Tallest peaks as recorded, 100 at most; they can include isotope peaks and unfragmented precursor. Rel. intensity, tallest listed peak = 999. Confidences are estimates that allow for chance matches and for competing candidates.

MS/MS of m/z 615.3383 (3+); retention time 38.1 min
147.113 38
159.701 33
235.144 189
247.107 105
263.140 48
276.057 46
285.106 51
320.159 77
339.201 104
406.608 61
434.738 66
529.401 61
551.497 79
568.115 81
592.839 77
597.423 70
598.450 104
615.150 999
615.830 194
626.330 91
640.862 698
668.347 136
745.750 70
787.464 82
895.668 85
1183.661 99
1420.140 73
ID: YVGMLPPLDAPHHLRK
Confidence: fairly confident, 90%
PTMs: none; Calculated monoisotopic mass: 1842.9927 Da; Precursor mass error: +0.2 ppm; Bond coverage: 6 of 15; Neutral mass: 1842.993 Da; Residues the ladder does not order: Y1-V2, M4-L5, P7-A10, P11-R15
Identified fragments: 147.11 y1 | 235.14 a2 | 263.14 b2 | 320.16 b3 | 640.86 y11++ | 787.46 y6 | 1183.66 y10

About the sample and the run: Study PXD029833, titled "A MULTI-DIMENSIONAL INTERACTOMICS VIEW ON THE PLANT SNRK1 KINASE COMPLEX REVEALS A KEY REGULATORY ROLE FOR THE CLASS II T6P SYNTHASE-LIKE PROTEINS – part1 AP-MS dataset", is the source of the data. Source species: Arabidopsis thaliana. The proteins underwent trypsin digestion.